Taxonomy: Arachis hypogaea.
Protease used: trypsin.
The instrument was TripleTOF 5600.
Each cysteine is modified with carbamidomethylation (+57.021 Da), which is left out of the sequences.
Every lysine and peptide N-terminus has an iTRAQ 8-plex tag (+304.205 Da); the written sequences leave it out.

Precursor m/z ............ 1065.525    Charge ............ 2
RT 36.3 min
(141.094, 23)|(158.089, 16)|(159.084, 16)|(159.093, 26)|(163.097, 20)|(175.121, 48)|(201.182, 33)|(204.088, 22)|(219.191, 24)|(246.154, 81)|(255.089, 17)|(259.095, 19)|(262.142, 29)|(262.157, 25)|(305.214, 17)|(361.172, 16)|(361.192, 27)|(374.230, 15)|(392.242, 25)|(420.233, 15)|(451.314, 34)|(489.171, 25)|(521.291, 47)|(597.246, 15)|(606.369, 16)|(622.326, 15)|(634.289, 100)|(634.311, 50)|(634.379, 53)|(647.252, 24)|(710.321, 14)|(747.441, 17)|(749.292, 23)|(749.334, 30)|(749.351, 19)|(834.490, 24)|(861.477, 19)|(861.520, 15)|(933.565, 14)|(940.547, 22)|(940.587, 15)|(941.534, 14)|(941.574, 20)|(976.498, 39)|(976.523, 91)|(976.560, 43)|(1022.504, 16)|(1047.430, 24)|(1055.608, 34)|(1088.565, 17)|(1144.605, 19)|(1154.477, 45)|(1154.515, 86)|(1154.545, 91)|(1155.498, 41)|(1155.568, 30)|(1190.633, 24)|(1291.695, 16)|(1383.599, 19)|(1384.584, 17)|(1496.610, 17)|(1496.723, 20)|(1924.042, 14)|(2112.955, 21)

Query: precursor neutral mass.
Computed: 2129.035 Da. Method: (m/z − 1.00728) × 2.

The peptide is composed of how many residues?
The peptide is 16 residues long.

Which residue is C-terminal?
R = arginine.

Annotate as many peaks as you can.
- 175.121: y1 +R
- 246.154: y2 +A
- 361.192: y3 +D
- 710.321: y6 +FSD
- 1154.515: y10
- 1383.599: y12 +ND
- 392.242: b1 +S
- 521.291: b2 +E
- 634.379: b3 +L
- 747.441: b4 +L
- 861.520: b5 +N
- 976.523: b6 +D
- 1144.605: b8 +PA
- 1291.695: b9 +F
- 606.369: a3
- 305.214: cleaved tag

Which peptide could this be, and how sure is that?
SELLNDPAFEFSDDAR (0.99)

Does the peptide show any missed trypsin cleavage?
None.

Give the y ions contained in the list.
y1, y2, y3, y6, y10 and y12.

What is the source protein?
Farnesyl pyrophosphate synthase (Ahy_A04g021030, A0A445DJA5), residues 17 to 32 (shared; other genes: 1).

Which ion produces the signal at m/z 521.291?
m/z 521.291 represents b2, namely the first 2 residues (SE), charge 1+.